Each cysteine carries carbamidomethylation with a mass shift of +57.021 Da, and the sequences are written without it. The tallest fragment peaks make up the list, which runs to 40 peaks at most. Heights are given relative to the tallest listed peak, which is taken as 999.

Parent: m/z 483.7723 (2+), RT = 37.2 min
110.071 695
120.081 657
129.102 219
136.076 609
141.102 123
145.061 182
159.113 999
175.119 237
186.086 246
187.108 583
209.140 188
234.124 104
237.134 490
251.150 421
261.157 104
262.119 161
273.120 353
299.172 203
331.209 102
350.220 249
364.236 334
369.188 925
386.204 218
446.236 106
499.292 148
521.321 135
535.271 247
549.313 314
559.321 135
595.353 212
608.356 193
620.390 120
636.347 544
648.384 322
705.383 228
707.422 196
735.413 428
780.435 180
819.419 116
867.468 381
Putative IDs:
  VSGQILHVGG (very high, 99%)
Chemical formula: C42H71N13O13
Calculated monoisotopic mass: 965.5294 Da
Precursor error: +0.6 ppm
Explained intensity: 48%
Cleavages seen: 5 of 9
Neutral mass: 965.530 Da
Stretches of unproven order: G3-Q4, V8-G10
Fragment matches: 110.07 Imm-H, 159.11 a2, 187.11 b2, 273.12 internal SGQ, 299.17 internal GQI, 350.22 internal LHV, 364.24 internal ILH, 369.19 y4, 386.20 internal SGQI, 595.35 y6, 707.42 a7, 735.41 b7, 780.44 y8, 867.47 y9

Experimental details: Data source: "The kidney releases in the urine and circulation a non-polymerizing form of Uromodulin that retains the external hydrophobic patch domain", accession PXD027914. Sample organism: Homo sapiens. The sample: material: urine; method: Orbitrap Exploris 480, FAIMS 3 compensation voltages, 180 min gradient. For digestion, trypsin was used. The experiment used HCD for fragmentation.